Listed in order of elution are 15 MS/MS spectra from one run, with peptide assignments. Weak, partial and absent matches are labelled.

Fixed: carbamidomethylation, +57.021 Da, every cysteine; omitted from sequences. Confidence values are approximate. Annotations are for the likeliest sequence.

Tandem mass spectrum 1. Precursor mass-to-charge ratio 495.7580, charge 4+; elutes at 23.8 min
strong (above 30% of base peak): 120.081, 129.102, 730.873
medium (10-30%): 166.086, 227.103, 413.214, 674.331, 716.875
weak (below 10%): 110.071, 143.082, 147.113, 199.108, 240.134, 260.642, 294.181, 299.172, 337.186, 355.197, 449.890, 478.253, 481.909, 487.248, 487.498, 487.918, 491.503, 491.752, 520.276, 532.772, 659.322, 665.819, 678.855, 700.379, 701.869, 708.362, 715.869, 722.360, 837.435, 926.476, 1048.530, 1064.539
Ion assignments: {"y1 +F": 166.09, "y2 +K": 294.18, "y4 +PE": 520.28, "y4^2": 260.64, "y11^2": 678.86, "b3 +(+26.02)-SGK": 299.17, "b4 +N": 413.21, "b9": 1064.54, "b9^2": 532.77, "b12^2 +PEG": 674.33, "b12^3": 449.89, "b13^2 +L": 730.87, "b12-NH3^2": 665.82, "b13-NH3^2": 722.36, "a2": 143.08, "parent-NH3^4": 491.50, "internal PE-CO": 199.11, "internal PE": 227.10, "internal PEK-H2O": 337.19, "internal PEK": 355.20, "imm. H": 110.07, "imm. F": 120.08, "parent-NH3^4 13C": 491.75}
Match: (+26.02)-SGKNPNHFRPEGLPEKF (confidence 80%)

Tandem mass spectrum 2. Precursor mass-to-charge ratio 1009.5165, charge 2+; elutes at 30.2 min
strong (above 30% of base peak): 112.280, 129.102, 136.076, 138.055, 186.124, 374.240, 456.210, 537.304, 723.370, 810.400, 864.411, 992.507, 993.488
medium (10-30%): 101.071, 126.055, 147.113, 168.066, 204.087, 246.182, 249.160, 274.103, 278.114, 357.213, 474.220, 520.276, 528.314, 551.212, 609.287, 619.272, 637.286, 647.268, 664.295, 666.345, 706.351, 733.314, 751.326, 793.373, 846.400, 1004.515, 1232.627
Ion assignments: {"y1 +K": 147.11, "y2 +V": 246.18, "y5 +NQW(+31.99)": 706.35, "y8 +ANI": 1004.52, "y10 +DL": 1232.63, "b5": 528.31, "y1-H2O": 129.10, "imm. Q": 101.07}
Match: LTGKQEEDLANINQW(+31.99)VK (confidence 35%)

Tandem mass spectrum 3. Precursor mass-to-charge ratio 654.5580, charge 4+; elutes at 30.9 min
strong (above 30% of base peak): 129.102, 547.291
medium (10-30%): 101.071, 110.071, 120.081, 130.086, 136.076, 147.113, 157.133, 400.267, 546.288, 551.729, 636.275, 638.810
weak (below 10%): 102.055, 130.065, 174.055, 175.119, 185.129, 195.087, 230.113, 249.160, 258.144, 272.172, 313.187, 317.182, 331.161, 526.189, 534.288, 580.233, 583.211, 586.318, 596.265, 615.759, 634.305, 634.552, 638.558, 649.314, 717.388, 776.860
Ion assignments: {"y1 +K": 147.11, "y5": 534.29, "y6 +D": 649.31, "b2 +AI": 185.13, "b3 +Q": 313.19, "b13^2": 776.86, "y1-H2O": 129.10, "y1-NH3": 130.09, "y2-NH3": 258.14, "a2": 157.13, "imm. Q": 101.07, "imm. Y": 136.08}
Match: AIQVYYNPDQPPKP(+15.99)GMIDSATQK + a calcium ion in place of two protons (+37.947 Da) (site open) (confidence 20%) / AIQVYYNPDQPPKPGM(+15.99)IDSATQK + a calcium ion in place of two protons (+37.947 Da) (site open) (confidence 15%)
The doubt is over which residue is modified.

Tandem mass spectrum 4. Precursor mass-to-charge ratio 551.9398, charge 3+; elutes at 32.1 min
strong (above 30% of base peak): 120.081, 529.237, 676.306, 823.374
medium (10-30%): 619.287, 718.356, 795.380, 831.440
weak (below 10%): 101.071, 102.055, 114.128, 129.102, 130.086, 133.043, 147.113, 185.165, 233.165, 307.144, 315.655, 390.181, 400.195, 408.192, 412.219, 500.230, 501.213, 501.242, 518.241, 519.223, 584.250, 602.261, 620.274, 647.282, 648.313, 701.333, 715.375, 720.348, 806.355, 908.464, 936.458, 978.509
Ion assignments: {"y1 +K": 147.11, "y2 +C": 307.14, "y3 +T(-18.01)": 390.18, "y4 +Q": 518.24, "y5 +T": 619.29, "y6 +V": 718.36, "y7 +I": 831.44, "y8 +F": 978.51, "b3 +REN": 400.20, "b4 +E": 529.24, "b5 +F": 676.31, "b6 +F": 823.37, "b7 +I": 936.46, "y1-H2O": 129.10, "y1-NH3": 130.09, "y4-H2O": 500.23, "y4-NH3": 501.21, "y5-NH3": 602.26, "y6-NH3": 701.33, "b6-NH3": 806.36, "a4": 501.24, "a5": 648.31, "a6": 795.38, "a7": 908.46, "internal VTQT(-18.01)": 412.22, "imm. Q": 101.07, "imm. E": 102.06, "imm. F": 120.08, "imm. C(cam)": 133.04}
Match: RENEFFIVTQT(-18.01)CK (confidence 55%) / RENEFFIVT(-18.01)QTCK (confidence 25%)
The doubt is over which residue is modified.

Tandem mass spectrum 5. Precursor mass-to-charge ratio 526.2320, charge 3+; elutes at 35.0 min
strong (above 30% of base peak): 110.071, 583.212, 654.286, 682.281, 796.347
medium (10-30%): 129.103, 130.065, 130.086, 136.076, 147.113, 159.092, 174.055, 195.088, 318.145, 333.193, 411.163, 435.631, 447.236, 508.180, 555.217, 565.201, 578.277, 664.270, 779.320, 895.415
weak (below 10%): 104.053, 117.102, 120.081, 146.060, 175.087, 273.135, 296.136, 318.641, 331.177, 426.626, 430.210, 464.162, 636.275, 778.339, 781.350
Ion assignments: {"y1 +K": 147.11, "y2 +W": 333.19, "y3 +N": 447.24, "y4 +M": 578.28, "y5 +W(+31.99)": 796.35, "y6 +V": 895.42, "b2 +HG": 195.09, "b3 +T": 296.14, "b4 +D": 411.16, "b6 +DG": 583.21, "b7 +V": 682.28, "b8 +V": 781.35, "y1-H2O": 129.10, "y1-NH3": 130.09, "y3-NH3": 430.21, "y5-NH3": 779.32, "b5-H2O": 508.18, "b6-H2O": 565.20, "b7-H2O": 664.27, "a6": 555.22, "a7": 654.29, "internal VW(+31.99)": 318.15, "internal W(+31.99)MN": 464.16, "imm. M": 104.05, "imm. H": 110.07, "imm. W": 159.09}
Match: HGTDDGVVW(+31.99)MNWK (confidence 90%)
Elemental formula: C69H97N19O22S; Bond coverage: 10 of 12; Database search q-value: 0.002

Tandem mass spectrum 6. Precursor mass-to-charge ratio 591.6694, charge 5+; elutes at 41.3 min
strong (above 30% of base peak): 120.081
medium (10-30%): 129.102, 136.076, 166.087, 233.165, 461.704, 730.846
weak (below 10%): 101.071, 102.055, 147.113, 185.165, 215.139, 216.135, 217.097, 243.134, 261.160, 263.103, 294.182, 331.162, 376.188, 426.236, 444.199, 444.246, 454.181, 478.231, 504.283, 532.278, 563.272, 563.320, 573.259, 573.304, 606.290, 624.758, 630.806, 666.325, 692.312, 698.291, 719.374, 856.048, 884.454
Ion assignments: {"y1 +K": 147.11, "y5": 563.27, "y11^2": 624.76, "y12^2 +F": 698.29, "b2 +FL": 261.16, "b10^2": 630.81, "b11^2 +A": 666.33, "b12^2 +E": 730.85, "y1-H2O": 129.10, "a2": 233.17, "internal LE-CO": 215.14, "internal LE": 243.13, "internal EVF": 376.19, "imm. Q": 101.07, "imm. E": 102.06, "imm. F": 120.08, "imm. Y": 136.08}
Match: FLEEAKNHYQAEVFSVNFAESEEAK + a calcium ion in place of two protons (+37.947 Da) (site open) (confidence 40%)

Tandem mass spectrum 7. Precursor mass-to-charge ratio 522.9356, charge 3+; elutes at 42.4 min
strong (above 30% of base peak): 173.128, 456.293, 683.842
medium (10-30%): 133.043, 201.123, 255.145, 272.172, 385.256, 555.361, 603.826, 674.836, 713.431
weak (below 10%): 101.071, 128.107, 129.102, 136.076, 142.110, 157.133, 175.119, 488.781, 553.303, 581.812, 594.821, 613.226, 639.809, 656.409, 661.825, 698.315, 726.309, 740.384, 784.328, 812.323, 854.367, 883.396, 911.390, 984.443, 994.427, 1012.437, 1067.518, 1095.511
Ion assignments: {"y1 +R": 175.12, "y2 +P": 272.17, "y3 +I": 385.26, "y4 +A": 456.29, "y5 +V": 555.36, "y6 +T": 656.41, "y7 +G": 713.43, "y10^2 +E(+21.98)LQ": 553.30, "y11^2 +T": 603.83, "y12^2 +C": 683.84, "y13^2 +L": 740.38, "b2 +SL": 201.12, "b5 +CTE(+21.98)": 613.23, "b6 +L": 726.31, "b7 +Q": 854.37, "b8 +G": 911.39, "b9 +T": 1012.44, "y2-NH3": 255.15, "y11-H2O^2": 594.82, "y12-H2O^2": 674.84, "b9-H2O": 994.43, "a2": 173.13, "a6": 698.32, "a8": 883.40, "a9": 984.44, "imm. Q": 101.07, "imm. C(cam)": 133.04}
Match: SLCTELQGTVAIPR + a sodium ion in place of a proton (+21.982 Da) (site open) (confidence 90%)

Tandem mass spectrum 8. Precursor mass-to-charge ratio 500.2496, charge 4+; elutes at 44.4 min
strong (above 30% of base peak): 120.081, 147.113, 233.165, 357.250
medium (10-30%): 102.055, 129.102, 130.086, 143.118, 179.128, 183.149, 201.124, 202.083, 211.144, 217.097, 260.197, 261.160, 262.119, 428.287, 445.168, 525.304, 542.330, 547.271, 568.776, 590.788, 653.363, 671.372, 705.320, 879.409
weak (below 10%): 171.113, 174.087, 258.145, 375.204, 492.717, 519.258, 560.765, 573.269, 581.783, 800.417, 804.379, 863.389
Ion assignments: nothing assigned
Match: no confident match

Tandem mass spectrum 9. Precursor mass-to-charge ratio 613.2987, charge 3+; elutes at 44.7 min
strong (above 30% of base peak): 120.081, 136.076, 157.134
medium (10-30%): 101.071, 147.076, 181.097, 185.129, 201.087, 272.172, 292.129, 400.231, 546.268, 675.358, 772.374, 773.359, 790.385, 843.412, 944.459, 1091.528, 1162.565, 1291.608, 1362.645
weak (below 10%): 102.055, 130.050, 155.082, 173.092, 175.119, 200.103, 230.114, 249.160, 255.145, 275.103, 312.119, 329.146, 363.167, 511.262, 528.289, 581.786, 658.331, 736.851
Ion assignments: nothing assigned
Match: none found

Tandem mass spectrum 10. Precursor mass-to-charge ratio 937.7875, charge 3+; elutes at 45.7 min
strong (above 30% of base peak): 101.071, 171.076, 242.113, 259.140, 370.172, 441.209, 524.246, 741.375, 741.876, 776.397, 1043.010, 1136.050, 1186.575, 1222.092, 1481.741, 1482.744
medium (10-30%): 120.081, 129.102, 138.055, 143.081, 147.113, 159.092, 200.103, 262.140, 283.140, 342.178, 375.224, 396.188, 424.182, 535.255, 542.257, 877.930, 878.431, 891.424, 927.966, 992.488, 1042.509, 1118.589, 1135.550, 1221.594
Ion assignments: {"y1 +K": 147.11, "y2 +D": 262.14, "y3 +L": 375.22, "y4 +C": 535.26, "y7 +GAL": 776.40, "y8 +D": 891.42, "y10 +KV": 1118.59, "y13 +PHE": 1481.74, "y13^2": 741.38, "y15^2 +SW": 877.93, "y18^2 +TEV": 1042.51, "y19^2 +W": 1135.55, "y21^2 +AT": 1221.59, "b2 +(+26.02)-SG": 171.08, "b3 +A": 242.11, "b4 +Q": 370.17, "b5 +A": 441.21, "b6 +T": 542.26, "y1-H2O": 129.10, "b5-NH3": 424.18, "b6-H2O": 524.25, "a2": 143.08, "a4": 342.18, "internal AQ": 200.10, "imm. Q": 101.07, "imm. W": 159.09, "y13^2 13C": 741.88, "y15^2 13C": 878.43, "y18^2 13C": 1043.01, "y19^2 13C": 1136.05, "y21^2 13C": 1222.09, "y13 13C": 1482.74}
Match: (+26.02)-SGAQATWTEVSWPHEKVDGALCLDK (confidence 90%)
Bond coverage: 15 of 24; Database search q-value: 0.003

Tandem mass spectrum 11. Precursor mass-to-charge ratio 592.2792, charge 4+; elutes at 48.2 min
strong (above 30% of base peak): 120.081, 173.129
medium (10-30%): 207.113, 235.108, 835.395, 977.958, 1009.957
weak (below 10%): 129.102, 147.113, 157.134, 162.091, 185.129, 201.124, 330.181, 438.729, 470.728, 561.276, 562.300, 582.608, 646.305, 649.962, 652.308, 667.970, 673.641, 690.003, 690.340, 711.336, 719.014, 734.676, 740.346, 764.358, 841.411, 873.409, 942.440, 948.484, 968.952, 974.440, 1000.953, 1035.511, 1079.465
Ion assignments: {"y1 +K": 147.11, "y14^2": 873.41, "y14^3": 582.61, "y16^2 +SD": 974.44, "y16^3": 649.96, "y17^2 +A": 1009.96, "y17^3": 673.64, "y18^3 +I": 711.34, "y19^3 +S": 740.35, "b2 +FS": 235.11, "b8^2": 470.73, "y1-H2O": 129.10, "y14-CH4SO^2": 841.41, "y16-CH4SO^2": 942.44, "y17-CH4SO^2": 977.96, "y17-H2O^2": 1000.95, "b3-H2O": 330.18, "a2": 207.11, "internal IA-CO": 157.13, "internal SI-CO": 173.13, "internal IA": 185.13, "internal SI": 201.12, "internal YRLE": 562.30, "imm. F": 120.08}
Match: FSIASDYRLEEDVLPEM(+15.99)GIK with a potassium ion in place of a proton (+37.956 Da) (unlocalised) (confidence 35%)

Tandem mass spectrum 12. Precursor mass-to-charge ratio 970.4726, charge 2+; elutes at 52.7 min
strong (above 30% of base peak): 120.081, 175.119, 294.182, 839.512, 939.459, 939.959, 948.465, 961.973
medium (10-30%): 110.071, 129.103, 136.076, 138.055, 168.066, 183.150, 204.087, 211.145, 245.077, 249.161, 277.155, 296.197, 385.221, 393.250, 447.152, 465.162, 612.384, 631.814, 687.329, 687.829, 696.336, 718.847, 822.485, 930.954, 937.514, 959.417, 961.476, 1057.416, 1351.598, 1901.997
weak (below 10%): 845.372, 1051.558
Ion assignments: {"y1 +R": 175.12, "y5": 612.38, "y7 +NI": 839.51, "b2 +LY": 277.16, "b8": 948.47, "y3-NH3": 385.22, "y7-NH3": 822.49, "a2": 249.16, "parent-H2O^2": 961.48, "parent-NH3^2": 961.97, "imm. Y": 136.08}
Match: LYIDETVNDNIPLNLR plus a calcium ion in place of two protons (+37.947 Da), site not determined (confidence 40%)

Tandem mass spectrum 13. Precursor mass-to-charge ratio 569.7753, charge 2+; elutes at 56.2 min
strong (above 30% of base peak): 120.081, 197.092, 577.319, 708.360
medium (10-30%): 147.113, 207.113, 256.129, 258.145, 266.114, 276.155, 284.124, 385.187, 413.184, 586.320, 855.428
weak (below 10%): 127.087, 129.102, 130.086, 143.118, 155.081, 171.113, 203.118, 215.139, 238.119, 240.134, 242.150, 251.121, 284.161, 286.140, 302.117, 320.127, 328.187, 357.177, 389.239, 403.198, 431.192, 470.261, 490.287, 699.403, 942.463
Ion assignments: {"y1 +K": 147.11, "y2 +E": 276.16, "y3 +L": 389.24, "y4 +T": 490.29, "y5 +S": 577.32, "y6 +M": 708.36, "y7 +F": 855.43, "y8 +S": 942.46, "b2 +VN(-17.03)": 197.09, "b3 +S": 284.12, "b4 +F": 431.19, "y1-H2O": 129.10, "y1-NH3": 130.09, "y2-H2O": 258.15, "b3-H2O": 266.11, "b4-H2O": 413.18, "a3": 256.13, "a4": 403.20, "internal TL": 215.14, "internal MST-H2O": 302.12, "internal MST": 320.13, "imm. F": 120.08}
Match: VN(-17.03)SFMSTLEK (confidence 75%)

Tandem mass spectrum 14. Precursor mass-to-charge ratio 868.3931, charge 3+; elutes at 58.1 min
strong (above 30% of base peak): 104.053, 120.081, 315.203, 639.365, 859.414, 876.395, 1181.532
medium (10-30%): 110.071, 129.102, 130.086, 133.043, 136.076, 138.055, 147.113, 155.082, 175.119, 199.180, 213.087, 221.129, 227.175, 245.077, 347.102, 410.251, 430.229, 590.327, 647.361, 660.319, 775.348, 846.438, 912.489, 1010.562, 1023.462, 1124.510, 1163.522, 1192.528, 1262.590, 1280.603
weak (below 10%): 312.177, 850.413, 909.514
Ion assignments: {"y1 +K": 147.11, "y3 +PA": 315.20, "y4 +D": 430.23, "y6 +TE": 660.32, "y7 +D": 775.35, "y8 +T": 876.40, "y9 +F": 1023.46, "y10 +T": 1124.51, "y11 +G": 1181.53, "y12 +V": 1280.60, "b2 +LL": 227.18, "b7": 846.44, "b10 +CAD": 1192.53, "y1-H2O": 129.10, "y1-NH3": 130.09, "y11-H2O": 1163.52, "y12-H2O": 1262.59, "a2": 199.18, "internal DP": 213.09, "internal ED": 245.08, "internal CAD": 347.10, "imm. M": 104.05, "imm. F": 120.08, "imm. C(cam)": 133.04}
Match: LLSNW(+3.99)EVCADMVGTFTDTEDPAK (confidence 80%)

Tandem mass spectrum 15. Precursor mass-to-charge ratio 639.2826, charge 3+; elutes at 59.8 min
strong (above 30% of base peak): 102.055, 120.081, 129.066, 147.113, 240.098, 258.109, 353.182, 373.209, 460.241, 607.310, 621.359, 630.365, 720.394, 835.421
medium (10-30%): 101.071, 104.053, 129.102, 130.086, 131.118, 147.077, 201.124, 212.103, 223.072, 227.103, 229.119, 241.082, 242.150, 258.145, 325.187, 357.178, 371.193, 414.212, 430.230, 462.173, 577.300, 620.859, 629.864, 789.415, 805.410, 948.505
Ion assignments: {"y1 +K": 147.11, "y3 +PE": 373.21, "y4 +S": 460.24, "y5 +F": 607.31, "y6 +L": 720.39, "y7 +D": 835.42, "y8 +I": 948.51, "b2 +EQ": 258.11, "b3 +L": 371.19, "y1-H2O": 129.10, "y1-NH3": 130.09, "y2-H2O": 258.15, "b2-H2O": 240.10, "b2-NH3": 241.08, "b3-H2O": 353.18, "a1": 102.06, "internal ID-CO": 201.12, "internal PE": 227.10, "internal ID": 229.12, "internal QL": 242.15, "imm. Q": 101.07, "imm. M": 104.05, "imm. F": 120.08}
Match: EQLQDMGLIDLFSPEK with an iron(III) ion in place of three protons (+52.911 Da) (unlocalised) (confidence 90%)

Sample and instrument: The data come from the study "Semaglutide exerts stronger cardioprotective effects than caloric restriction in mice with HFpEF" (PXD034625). Organism: Mus musculus. Aged female mice were fed a high-fat diet with angiotensin II infusion to model HFpEF, then treated with semaglutide, vehicle or pair feeding, and compared with chow controls. Left ventricle and plasma proteomes were measured. Experimental condition: material: blood plasma. The protease here was trypsin. Fragmentation method: HCD.